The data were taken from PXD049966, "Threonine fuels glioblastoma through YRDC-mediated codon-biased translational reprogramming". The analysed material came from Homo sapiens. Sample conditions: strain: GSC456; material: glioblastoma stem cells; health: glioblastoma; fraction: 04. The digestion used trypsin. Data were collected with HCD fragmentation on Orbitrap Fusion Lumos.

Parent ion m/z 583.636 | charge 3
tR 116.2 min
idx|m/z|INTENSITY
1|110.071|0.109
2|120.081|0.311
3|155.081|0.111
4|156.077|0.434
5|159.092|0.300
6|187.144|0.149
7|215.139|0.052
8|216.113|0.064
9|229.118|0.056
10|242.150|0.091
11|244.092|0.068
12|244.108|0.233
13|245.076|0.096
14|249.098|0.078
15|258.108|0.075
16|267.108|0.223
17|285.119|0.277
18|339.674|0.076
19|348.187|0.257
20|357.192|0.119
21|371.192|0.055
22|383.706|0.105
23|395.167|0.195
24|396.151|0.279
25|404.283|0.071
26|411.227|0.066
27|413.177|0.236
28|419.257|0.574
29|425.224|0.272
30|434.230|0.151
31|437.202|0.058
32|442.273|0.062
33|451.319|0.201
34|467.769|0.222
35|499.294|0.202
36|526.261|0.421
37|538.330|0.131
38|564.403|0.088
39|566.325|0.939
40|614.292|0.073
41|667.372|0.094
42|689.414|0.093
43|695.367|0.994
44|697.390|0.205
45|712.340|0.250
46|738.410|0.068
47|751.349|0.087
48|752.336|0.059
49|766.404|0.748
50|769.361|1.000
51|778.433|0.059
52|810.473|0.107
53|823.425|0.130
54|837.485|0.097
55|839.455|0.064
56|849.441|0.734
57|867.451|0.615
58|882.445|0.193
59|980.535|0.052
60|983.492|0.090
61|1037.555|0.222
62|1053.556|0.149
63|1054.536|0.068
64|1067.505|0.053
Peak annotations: 156.077 [y1 +H], 285.119 [y2 +E], 413.177 [y3 +Q], 526.261 [y4 +L], 712.340 [y5 +W], 769.361 [y6 +G], 882.445 [y7 +L], 983.492 [y8 +T], 1054.536 [y9 +A], 419.257 [b1 +[+304.2071]-N], 566.325 [b2 +F], 695.367 [b3 +E], 766.404 [b4 +A], 867.451 [b5 +T], 980.535 [b6 +L], 1037.555 [b7 +G], 267.108 [y2-H2O], 395.167 [y3-H2O], 396.151 [y3-NH3], 751.349 [y6-H2O], 752.336 [y6-NH3], 849.441 [b5-H2O], 538.330 [a2], 667.372 [a3], 738.410 [a4], 839.455 [a5], 187.144 [TL-CO internal], 215.139 [TL internal], 216.113 [GW-CO internal], 242.150 [LQ internal], 244.108 [GW internal], 258.108 [QE internal], 357.192 [LGW internal], 371.192 [LQE internal], 110.071 [imm. H], 120.081 [imm. F], 159.092 [imm. W]
Best hit: [+304.2071]-NFEATLGWLQEH [high]
Mods: a TMTpro tag on the N-terminus
Theoretical neutral mass: 1747.8854 Da
Intensity explained: 77%
Bond coverage: 11 of 11
Source protein: Leucine--tRNA ligase, cytoplasmic (LARS1, Q9P2J5)
Residues: 560-571
Taxon: Homo sapiens
Observed mass: 1747.886 Da
Peptide ends: one end was not made by the enzyme